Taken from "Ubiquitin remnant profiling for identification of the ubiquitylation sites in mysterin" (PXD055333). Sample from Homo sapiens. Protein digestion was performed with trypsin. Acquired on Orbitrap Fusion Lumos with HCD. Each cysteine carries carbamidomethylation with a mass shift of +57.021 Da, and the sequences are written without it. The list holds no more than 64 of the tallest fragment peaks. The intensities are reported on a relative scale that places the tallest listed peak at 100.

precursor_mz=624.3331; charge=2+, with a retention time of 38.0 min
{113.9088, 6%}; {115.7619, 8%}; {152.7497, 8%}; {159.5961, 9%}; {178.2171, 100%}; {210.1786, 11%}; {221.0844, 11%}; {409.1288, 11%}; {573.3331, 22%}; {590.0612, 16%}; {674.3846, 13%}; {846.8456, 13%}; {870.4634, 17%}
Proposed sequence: TTEK(gg)TPSLTR, uncertain, 60%
Identified fragments: 573.3331 -> y5; 674.3846 -> y6